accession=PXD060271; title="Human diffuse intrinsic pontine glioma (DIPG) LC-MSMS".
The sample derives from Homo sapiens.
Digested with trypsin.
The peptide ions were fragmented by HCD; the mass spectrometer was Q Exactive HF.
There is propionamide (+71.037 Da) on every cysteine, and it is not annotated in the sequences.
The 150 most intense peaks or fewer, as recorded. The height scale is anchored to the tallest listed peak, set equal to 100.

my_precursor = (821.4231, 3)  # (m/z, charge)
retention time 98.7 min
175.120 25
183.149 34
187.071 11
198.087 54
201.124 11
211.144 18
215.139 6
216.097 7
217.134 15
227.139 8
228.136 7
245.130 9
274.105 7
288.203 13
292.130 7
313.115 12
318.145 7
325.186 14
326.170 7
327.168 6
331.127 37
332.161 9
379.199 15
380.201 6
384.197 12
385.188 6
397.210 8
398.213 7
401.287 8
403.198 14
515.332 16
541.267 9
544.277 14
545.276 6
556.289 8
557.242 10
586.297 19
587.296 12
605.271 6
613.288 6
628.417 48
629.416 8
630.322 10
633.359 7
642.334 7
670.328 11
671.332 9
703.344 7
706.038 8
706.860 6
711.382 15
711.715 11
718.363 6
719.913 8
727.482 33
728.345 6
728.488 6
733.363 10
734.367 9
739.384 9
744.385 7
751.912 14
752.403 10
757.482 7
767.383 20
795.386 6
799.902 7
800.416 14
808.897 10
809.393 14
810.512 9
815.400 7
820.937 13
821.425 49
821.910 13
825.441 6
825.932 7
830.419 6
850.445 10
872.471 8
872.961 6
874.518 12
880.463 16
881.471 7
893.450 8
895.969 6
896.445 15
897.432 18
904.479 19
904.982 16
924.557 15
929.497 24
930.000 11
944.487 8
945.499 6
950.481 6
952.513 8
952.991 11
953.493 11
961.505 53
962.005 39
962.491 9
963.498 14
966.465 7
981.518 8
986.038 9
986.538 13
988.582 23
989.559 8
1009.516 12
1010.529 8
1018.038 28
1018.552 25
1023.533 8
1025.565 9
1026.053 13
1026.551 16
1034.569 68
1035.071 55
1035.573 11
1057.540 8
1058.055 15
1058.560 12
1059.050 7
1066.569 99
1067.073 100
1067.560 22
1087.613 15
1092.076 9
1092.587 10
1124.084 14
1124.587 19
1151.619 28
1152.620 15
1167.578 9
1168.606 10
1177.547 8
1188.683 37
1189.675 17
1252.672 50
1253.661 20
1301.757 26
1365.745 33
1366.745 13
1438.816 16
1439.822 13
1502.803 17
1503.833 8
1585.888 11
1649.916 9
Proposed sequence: GSADPLNSAFHLTYNM(+15.99)VLNLLR - near certain
Modified residues: oxidation on M16; Chemical formula: C109H172N30O33S; Mass error: +2.1 ppm; Explained intensity: 60%; Bonds covered: 17 of 21; From protein: Exosome RNA helicase MTR4 (MTREX, P42285); Observed mass: 2461.247 Da
Labelled peaks: y1 = 175.120, internal PL-28 = 183.149, internal AD = 187.071, b3-18 = 198.087, internal PL = 211.144, internal LT = 215.139, b3 = 216.097, internal LN = 228.136, internal SAD = 274.105, y2 = 288.203, b4-18 = 313.115, internal PLN = 325.186, internal DPL = 326.170, b4 = 331.127, internal ADPL = 397.210, y3 = 401.287, y4 = 515.332, b6 = 541.267, y5 = 628.417, y5 M+1 = 629.416, internal PLNSAF = 630.322, y12-64^2 = 719.913, y6 = 727.482, y6 M+1 = 728.488, y12^2 = 751.912, prec^3 = 821.425, y13^2 = 825.441, y7 = 874.518, y15-17^2 = 895.969, y15^2 = 904.479, y15^2 M+1 = 904.982, y8-64 = 924.557, y16-64^2 = 929.497, y16-64^2 M+1 = 930.000, y16-18^2 = 952.513, y16-17^2 = 952.991, y16-17^2 M+1 = 953.493, y16^2 = 961.505, y16^2 M+1 = 962.005, y17-64^2 = 986.038, y17-64^2 M+1 = 986.538, y17-17^2 = 1009.516, y17^2 = 1018.038, y18-64^2 = 1034.569, y18-64^2 M+1 = 1035.071, y18-64^2 M+2 = 1035.573, y18-17^2 = 1058.055, y18-17^2 M+1 = 1058.560, y18^2 = 1066.569, y18^2 M+1 = 1067.073, y19^2 = 1124.084, y19^2 M+1 = 1124.587, y9 = 1151.619, y9 M+1 = 1152.620, y10 = 1252.672, y11-64 = 1301.757, y11 = 1365.745, y11 M+1 = 1366.745, y12-64 = 1438.816, y12-64 M+1 = 1439.822, y12 = 1502.803, y13-64 = 1585.888